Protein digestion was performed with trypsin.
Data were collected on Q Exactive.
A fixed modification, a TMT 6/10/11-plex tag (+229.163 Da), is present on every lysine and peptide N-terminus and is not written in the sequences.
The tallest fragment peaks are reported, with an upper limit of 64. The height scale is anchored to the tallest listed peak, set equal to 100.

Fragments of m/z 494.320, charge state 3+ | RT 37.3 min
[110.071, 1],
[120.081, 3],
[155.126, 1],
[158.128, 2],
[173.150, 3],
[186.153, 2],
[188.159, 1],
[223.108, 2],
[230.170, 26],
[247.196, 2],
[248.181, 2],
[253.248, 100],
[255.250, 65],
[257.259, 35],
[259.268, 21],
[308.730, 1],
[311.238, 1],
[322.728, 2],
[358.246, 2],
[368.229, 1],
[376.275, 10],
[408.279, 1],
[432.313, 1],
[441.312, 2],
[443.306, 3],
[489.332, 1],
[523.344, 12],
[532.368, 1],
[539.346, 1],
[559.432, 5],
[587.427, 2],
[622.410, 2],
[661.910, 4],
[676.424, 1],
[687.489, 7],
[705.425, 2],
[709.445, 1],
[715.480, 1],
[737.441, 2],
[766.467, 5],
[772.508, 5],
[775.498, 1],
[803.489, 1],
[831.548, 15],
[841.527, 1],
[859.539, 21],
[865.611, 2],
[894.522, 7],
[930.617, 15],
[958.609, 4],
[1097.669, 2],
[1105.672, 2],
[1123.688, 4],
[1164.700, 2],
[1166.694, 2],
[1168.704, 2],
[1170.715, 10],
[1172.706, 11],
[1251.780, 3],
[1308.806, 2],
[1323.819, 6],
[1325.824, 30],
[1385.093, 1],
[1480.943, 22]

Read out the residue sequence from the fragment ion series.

Precursor neutral mass is 1479.938 Da (m/z 494.320, charge state 3+).

y fragments, read from the C-terminus, starting with one water and one proton (19.018):
y1 376.275: +357.257 = K(+229.16)
y2 523.344: +147.069 = F
y3 622.410: +99.066 = V
y4 709.445: +87.035 = S
y5 766.467: +57.022 = G
y 894.522: +128.055 = a gap that could be Q, or A + G
Delta mass, final y ion to intact peptide (MH+): 586.42 = K(+229.16) with the terminal +229.16

Start at 1.007 (a proton) and follow the b series from the N-terminus:
b1 587.427: +586.420 = K(+229.16) with the terminal +229.16
b 715.480: +128.053 = a gap that could be Q, or A + G
b 772.508: +57.028 = G
b 859.539: +87.031 = S
b 958.609: +99.070 = V
b 1105.672: +147.063 = F
Delta mass, final b ion to full peptide (MH+ minus water): 357.26 = K(+229.16)

These singly charged ions give only part of the sequence: K[gap 128.053]GSVFK.

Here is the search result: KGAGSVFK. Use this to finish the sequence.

GA accounts for the 128.053 gap (calc. 128.059).
The peptide's calculated mass is 1479.938 Da.

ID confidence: 99%
Peaks accounted for: 120.081 = imm F | 230.170 = cleaved tag | 322.728 = b2++ | 358.246 = b3++ | 376.275 = y1 | 523.344 = y2 | 559.432 = a1 | 587.427 = b1 | 622.410 = y3 | 687.489 = a3 | 709.445 = y4 | 715.480 = b3 | 766.467 = y5 | 772.508 = b4 | 831.548 = a5 | 841.527 = b5-H2O | 859.539 = b5 | 894.522 = y7 | 930.617 = a6 | 958.609 = b6 | 1105.672 = b7 | 1480.943 = p